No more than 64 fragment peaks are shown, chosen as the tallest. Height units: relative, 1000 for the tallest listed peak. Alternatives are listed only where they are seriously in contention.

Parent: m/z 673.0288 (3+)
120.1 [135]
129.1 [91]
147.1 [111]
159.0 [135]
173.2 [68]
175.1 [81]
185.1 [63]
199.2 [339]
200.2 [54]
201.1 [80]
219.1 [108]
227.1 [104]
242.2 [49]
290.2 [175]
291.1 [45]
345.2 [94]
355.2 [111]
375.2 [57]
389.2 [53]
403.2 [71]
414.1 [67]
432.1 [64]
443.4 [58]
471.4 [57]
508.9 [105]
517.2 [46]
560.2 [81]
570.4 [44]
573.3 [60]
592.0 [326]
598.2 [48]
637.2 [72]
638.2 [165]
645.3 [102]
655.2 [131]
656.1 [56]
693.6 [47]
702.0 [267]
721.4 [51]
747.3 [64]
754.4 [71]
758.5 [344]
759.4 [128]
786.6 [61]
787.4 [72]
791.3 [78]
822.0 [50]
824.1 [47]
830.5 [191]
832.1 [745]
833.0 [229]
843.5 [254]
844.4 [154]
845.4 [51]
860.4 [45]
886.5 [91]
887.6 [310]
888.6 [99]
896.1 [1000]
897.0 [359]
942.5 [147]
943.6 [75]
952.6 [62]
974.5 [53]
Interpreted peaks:
175.1 y1 +R
345.2 y3 +VA
173.2 y3^2+
508.9 y9^2+
573.3 y10^2+ +E
638.2 y11^2+ +E
702.0 y12^2+ +Q
758.5 y13^2+ +L
832.1 y14^2+ +F
896.1 y15^2+ +Q
952.6 y16^2+ +I
227.1 b2 +LI
355.2 b3 +Q
886.5 b15^2+
942.5 y8-NH3
199.2 a2
120.1 immonium F
943.6 y8-NH3 iso1
Putative IDs:
1. LIQFLQEEGRTLEDVAR | near certain, 99%
Modified residues: none
Formula: C88H145N25O29
Precursor mass error: +0.3 ppm
Share of listed intensity explained: 46%
Bond coverage: 11 of 16
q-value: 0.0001
Source protein: Coiled-coil domain-containing protein 8 homolog (Ccdc8, D3YZV8)
Position in protein: 41-57
Observed mass: 2016.065 Da
Residues whose order the peaks leave open: G9-D14

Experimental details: The sample was taken from Mus musculus. Experimental condition: material: foetal testis; time: embryonic day 16.5; genotype: Spocd1 HA-tagged (Spocd1HA/+); treatment: benzonase; extract: anti-HA immunoprecipitation. The proteins underwent trypsin digestion. For these measurements the instrument was Orbitrap Fusion Lumos and fragmentation was done by HCD. Fragment tolerance: 0.5 m/z.